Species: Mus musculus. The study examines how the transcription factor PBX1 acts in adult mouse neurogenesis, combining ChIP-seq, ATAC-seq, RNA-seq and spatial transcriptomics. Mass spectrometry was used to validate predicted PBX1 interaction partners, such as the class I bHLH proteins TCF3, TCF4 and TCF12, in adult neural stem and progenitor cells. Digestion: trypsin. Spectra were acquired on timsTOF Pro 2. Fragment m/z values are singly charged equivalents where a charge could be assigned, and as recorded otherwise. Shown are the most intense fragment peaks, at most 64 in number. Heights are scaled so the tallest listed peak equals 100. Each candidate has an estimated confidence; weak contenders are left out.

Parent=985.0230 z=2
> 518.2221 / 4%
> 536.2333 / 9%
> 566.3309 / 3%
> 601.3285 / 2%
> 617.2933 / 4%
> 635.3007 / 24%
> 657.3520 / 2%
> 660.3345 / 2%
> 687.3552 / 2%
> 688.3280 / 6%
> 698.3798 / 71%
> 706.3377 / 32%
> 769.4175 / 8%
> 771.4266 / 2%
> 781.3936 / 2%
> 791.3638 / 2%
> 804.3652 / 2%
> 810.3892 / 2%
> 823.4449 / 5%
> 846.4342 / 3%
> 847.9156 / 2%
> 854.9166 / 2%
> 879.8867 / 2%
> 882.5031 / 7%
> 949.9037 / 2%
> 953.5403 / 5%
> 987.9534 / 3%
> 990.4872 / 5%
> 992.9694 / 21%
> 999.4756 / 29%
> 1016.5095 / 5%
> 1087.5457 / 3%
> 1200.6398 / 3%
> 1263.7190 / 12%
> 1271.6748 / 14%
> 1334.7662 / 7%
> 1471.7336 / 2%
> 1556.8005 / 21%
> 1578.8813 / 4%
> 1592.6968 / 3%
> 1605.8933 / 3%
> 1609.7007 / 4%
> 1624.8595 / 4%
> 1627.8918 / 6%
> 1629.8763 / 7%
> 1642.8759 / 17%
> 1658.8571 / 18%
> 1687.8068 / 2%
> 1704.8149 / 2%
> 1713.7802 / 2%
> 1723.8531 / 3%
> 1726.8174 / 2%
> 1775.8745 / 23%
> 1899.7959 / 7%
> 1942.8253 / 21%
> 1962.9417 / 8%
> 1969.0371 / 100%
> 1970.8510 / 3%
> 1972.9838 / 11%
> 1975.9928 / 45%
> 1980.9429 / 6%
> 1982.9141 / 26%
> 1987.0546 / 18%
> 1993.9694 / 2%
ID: SFETAVAPNVALAPPTQQK
Est. probability: 99%
Modifications: none | Chemical formula: C88H141N23O28 | Calculated mass: 1968.0316 Da | Share of listed intensity explained: 52% | Bonds covered: 9 of 18 | Taxon: Mus musculus | Measured neutral mass: 1968.031 Da
Annotation:
- y5, 601.3285
- y6, 698.3798
- y7, 769.4175
- y8, 882.5031
- y9, 953.5403
- y12, 1263.7190
- y13, 1334.7662
- y16, 1605.8933
- b5, 536.2333
- b6, 635.3007
- b7, 706.3377
- b10, 1016.5095
- b11, 1087.5457
- b12, 1200.6398
- b13, 1271.6748
- b5-H2O, 518.2221
- b6-H2O, 617.2933
- b7-H2O, 688.3280
- b10-NH3, 999.4756
- parent, 1969.0371
- int PNVALA, 566.3309